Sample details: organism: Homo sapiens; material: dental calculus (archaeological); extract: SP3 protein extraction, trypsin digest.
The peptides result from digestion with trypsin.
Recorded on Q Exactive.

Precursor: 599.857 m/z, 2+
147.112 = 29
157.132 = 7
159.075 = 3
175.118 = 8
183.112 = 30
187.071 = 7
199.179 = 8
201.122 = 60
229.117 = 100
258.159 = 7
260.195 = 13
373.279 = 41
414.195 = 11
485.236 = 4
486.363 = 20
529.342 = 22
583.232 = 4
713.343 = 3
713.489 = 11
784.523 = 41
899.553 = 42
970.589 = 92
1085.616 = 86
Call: IDADANLILIK
Probability correct: 0.99
Next best: none in contention
Elemental formula: C54H95N13O17
Monoisotopic mass: 1197.6969 Da
Matched intensity: 87%
Bonds covered: 9 of 10
Assignments:
229.12,b2
970.59,y9
1085.62,y10
201.12,a2
899.55,y8
784.52,y7
373.28,y3
147.11,y1
486.36,y4
260.20,y2
713.49,y6
414.20,int(DANL)
187.07,int(DA)
583.23,b6-17
713.34,b7
159.08,int(DA-28)